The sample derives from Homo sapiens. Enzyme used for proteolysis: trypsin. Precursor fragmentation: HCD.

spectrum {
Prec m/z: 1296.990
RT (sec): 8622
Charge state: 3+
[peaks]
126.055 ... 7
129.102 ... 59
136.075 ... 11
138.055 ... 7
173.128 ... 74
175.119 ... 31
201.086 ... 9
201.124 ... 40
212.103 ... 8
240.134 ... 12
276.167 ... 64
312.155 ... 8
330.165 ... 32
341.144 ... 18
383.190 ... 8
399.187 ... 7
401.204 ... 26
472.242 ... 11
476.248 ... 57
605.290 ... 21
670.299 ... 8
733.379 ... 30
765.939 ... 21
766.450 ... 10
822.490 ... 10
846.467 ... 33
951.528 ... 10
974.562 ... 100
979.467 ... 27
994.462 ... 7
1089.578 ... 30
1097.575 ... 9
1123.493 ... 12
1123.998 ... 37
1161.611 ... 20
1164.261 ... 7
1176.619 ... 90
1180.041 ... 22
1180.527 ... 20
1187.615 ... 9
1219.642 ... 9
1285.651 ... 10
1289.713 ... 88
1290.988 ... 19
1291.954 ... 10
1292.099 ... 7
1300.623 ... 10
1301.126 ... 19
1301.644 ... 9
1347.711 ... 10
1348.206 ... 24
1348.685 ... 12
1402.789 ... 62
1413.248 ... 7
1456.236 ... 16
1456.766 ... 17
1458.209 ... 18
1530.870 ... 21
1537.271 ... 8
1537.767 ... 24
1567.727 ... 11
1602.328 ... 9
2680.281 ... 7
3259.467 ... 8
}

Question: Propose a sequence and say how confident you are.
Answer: SLEAASEKYSEKEDKYEEEIKLLSDKLKEAETR (very high, 99%)

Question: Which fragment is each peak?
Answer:
- 136.075: imm. Y
- 173.128: a2
- 175.119: y1
- 201.086: int EA
- 201.124: b2
- 276.167: y2
- 312.155: b3-H2O
- 330.165: b3
- 383.190: b4-H2O
- 401.204: b4
- 472.242: b5
- 476.248: y4
- 605.290: y5
- 670.299: b7-H2O
- 733.379: y6
- 765.939: y13++
- 822.490: y14++
- 846.467: y7
- 951.528: y16++
- 974.562: y8
- 979.467: b9
- 994.462: b17++
- 1089.578: y9
- 1097.575: y18++
- 1123.493: b19++
- 1161.611: y19++
- 1176.619: y10
- 1180.041: b20++
- 1289.713: y11
- 1290.988: p-H2O+++
- 1292.099: b22-NH3++
- 1300.623: b22++
- 1301.126: b22++ M+1
- 1347.711: y22++
- 1348.206: y22++ M+1
- 1348.685: b23-NH3++
- 1402.789: y12
- 1458.209: b25++
- 1530.870: y13
- 1537.271: y25++
- 1537.767: y25++ M+1
- 1567.727: b14

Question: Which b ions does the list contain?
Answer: b2, b3, b4, b5, b9, b14, b17, b19, b20, b22 and b25.

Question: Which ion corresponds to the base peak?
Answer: It is y8 at m/z 974.562: the last 8 residues (KLKEAETR), charge 1+.

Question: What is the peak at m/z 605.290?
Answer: The annotation at m/z 605.290 is y5, which stands for the last 5 residues (EAETR), charge 1+.

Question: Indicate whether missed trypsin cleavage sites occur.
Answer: The sequence shows 6: after K8, K12, K15, K21, K26 and K28.